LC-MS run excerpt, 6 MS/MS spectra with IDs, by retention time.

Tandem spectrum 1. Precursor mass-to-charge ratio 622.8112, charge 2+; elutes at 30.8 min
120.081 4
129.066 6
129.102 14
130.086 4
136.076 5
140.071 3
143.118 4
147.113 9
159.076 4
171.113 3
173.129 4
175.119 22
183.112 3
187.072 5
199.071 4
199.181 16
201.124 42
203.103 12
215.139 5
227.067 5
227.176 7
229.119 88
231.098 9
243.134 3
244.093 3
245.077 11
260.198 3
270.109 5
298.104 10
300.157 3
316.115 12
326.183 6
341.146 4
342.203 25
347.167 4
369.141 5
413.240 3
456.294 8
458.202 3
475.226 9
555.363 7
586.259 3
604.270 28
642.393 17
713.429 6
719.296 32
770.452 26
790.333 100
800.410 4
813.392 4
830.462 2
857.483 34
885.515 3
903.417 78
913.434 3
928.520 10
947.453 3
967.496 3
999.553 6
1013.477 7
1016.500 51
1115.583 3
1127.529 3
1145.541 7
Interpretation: VEIIAN(deam)EQGN(deam)R (firm)
Molecular formula: C51H85N15O21
Explained intensity: 70%
Bonds covered: 9 of 10
Order not shown by the fragments: G9-N10
Annotated peaks: internal AN(deam)-CO 159.076, y1 175.119, internal AN(deam) 187.072, internal II-CO 199.181, a2 201.124, internal EI-CO 215.139, internal N(deam)E-H2O 227.067, internal II 227.176, b2 229.119, internal EI 243.134, internal N(deam)E 245.077, internal AN(deam)E-H2O 298.104, internal IAN(deam) 300.157, internal AN(deam)E 316.115, b3 342.203, y3 347.167, internal IIAN(deam) 413.240, y4-NH3 458.202, y4 475.226, y5-H2O 586.259, y5 604.270, y6 719.296, y7 790.333, y8 903.417, y9 1016.500, y10-H2O 1127.529, y10 1145.541

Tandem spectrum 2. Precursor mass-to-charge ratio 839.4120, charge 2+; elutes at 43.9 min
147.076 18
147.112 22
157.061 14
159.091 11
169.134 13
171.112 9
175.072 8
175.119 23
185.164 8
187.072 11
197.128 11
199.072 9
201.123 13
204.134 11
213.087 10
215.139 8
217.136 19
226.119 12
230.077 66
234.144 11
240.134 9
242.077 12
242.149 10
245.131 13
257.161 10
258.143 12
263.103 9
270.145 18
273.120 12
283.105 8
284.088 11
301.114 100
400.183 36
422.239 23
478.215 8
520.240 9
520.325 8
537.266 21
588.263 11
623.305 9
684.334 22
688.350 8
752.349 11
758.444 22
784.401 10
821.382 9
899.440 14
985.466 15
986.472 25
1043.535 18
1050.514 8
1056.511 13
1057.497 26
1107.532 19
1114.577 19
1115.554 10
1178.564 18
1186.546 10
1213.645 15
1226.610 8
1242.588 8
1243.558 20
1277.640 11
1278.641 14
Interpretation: NDAVVAGGGAIEM(ox)ELSK as its M+1 isotope (firm)
Molecular formula: C69H117N19O27S
Explained intensity: 44%
Bonds covered: 11 of 16
Order not shown by the fragments: N1-D2, G9-I11, M13-L15
Annotated peaks: y1 147.112, b2 230.077, y2 234.144, internal GAI 242.149, a3 273.120, b3-H2O 283.105, b3-NH3 284.088, b3 301.114, b4 400.183, y5 623.305, b8 684.334, y6-CH4SO 688.350, y6 752.349, y11-CH4SO 1043.535, y10 1050.514, y11 1107.532, y12-CH4SO 1114.577, y12 1178.564, y13-CH4SO 1213.645, y13 1277.640, y13 M+1 1278.641

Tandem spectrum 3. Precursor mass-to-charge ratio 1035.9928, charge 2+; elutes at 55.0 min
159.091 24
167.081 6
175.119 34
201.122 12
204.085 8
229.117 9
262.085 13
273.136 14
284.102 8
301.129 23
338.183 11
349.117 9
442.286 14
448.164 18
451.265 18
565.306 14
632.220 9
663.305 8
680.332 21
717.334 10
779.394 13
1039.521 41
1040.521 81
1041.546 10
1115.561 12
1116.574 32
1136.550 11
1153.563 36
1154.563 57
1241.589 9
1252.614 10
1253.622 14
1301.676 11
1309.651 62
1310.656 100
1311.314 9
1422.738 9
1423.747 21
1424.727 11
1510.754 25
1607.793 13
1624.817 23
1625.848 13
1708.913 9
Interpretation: NWM(ox)NSIGVNPYVN(deam)NLYR (good) / NWM(ox)NSIGVNPYVNN(deam)LYR (speculative)
Too few site-determining ions to place the modification firmly.
Molecular formula: C92H135N25O28S
Explained intensity: 47%
Bonds covered: 13 of 16
Order not shown by the fragments: N1-W2, N4-S5, P10-Y11
Annotated peaks under the best match: Imm-W 159.091, y1 175.119, internal SI 201.122, internal M(ox)N 262.085, a2 273.136, b2-NH3 284.102, b2 301.129, y2 338.183, internal M(ox)NS 349.117, b3 448.164, y3 451.265, y4 565.306, b5-NH3 632.220, y5-NH3 663.305, y5 680.332, y6 779.394, y8 1039.521, y9-NH3 1136.550, y9 1153.563, y10 1252.614, y10 M+1 1253.622, y11 1309.651, y12 1422.738

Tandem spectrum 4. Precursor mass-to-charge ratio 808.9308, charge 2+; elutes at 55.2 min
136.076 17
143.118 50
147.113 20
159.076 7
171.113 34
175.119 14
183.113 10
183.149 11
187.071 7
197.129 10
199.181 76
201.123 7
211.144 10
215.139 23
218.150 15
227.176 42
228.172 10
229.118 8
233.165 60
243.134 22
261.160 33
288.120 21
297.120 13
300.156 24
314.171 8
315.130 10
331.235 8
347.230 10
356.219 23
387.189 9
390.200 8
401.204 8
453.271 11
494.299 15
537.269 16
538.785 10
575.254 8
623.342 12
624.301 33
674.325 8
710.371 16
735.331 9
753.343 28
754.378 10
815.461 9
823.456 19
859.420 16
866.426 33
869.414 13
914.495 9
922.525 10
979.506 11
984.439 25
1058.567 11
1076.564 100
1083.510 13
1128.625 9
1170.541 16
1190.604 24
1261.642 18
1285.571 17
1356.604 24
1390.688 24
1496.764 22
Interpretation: IIEANPLLESFGN(deam)AK (firm)
Molecular formula: C73H117N17O24
Explained intensity: 51%
Bonds covered: 12 of 14
Order not shown by the fragments: G12-N13
Annotated peaks: y1 147.113, internal N(deam)A-CO 159.076, internal PL-CO 183.149, internal N(deam)A 187.071, a2 199.181, y2-NH3 201.123, internal PL 211.144, internal IE-CO 215.139, y2 218.150, b2 227.176, internal IE 243.134, internal EAN-H2O 297.120, internal IEA 314.171, internal EAN 315.130, b3 356.219, y4 390.200, internal PLLE 453.271, y5 537.269, y10^2+ 538.785, y6 624.301, y7-H2O 735.331, y7 753.343, y8 866.426, y9 979.506, y10 1076.564, y11 1190.604, y12 1261.642, y13 1390.688

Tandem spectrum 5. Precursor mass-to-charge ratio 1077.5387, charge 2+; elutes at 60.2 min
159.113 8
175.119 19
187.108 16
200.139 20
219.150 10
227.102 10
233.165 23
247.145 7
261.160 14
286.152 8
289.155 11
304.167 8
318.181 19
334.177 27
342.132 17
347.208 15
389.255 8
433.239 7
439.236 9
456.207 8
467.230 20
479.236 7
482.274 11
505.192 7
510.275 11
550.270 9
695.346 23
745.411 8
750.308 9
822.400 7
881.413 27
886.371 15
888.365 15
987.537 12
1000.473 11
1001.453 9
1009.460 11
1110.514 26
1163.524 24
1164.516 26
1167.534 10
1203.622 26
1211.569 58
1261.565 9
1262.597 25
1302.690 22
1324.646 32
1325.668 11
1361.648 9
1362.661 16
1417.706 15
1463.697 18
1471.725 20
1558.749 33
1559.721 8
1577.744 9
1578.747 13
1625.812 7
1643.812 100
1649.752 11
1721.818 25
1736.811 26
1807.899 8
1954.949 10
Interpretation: AKFYPEDVSEELIQEVTR as its M+1 isotope (good)
Molecular formula: C96H149N23O33
Explained intensity: 30%
Bonds covered: 8 of 17
Order not shown by the fragments: A1-K2, P5-E6, S9-E10, E11-T17
Annotated peaks: y1 175.119, b2 200.139, internal PED 342.132, b3 347.208, internal KFY 439.236, a4 482.274, internal YPED 505.192, b4 510.275, b15-NH3^2+ 881.413, y8 987.537, y10 1203.622, y11 1302.690, y12 1417.706, y14-H2O 1625.812, y14 1643.812

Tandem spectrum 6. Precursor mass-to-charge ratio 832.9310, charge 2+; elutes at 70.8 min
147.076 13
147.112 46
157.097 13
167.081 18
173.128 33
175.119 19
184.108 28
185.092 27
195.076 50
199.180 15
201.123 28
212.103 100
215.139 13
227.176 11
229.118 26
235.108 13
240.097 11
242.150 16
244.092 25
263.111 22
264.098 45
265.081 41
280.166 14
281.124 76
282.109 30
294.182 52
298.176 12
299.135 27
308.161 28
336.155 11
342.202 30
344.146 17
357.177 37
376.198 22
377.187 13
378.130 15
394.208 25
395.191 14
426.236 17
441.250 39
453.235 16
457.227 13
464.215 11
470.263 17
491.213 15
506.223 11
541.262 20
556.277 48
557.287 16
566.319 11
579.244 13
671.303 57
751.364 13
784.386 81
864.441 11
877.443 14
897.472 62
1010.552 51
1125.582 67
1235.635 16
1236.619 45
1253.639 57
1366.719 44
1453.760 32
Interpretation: NPSLQN(deam)LLLDDFFK (firm)
Molecular formula: C77H117N17O24
Explained intensity: 81%
Bonds covered: 12 of 13
Order not shown by the fragments: N1-P2
Annotated peaks: y1 147.112, internal PS-CO 157.097, internal PS-H2O 167.081, internal SL-CO 173.128, a2 184.108, internal PS 185.092, b2-NH3 195.076, internal LL-CO 199.180, internal SL 201.123, b2 212.103, internal LL 227.176, internal N(deam)L 229.118, internal LQ 242.150, internal QN(deam) 244.092, internal PSL-H2O 280.166, b3-H2O 281.124, b3-NH3 282.109, y2 294.182, internal PSL 298.176, b3 299.135, internal N(deam)LL 342.202, internal LDD 344.146, internal LQN(deam) 357.177, internal DDF 378.130, b4-H2O 394.208, b4-NH3 395.191, internal PSLQ 426.236, y3 441.250, internal LLDD 457.227, internal LQN(deam)L 470.263, internal LDDF 491.213, internal PSLQN(deam) 541.262, y4 556.277, y5 671.303, b7-NH3 751.364, y6 784.386, b8-NH3 864.441, y7 897.472, y8 1010.552, y9 1125.582, y10-H2O 1235.635, y10-NH3 1236.619, y10 1253.639, y11 1366.719, y12 1453.760

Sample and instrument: The peptides result from digestion with trypsin. Data acquired on Orbitrap Fusion Lumos.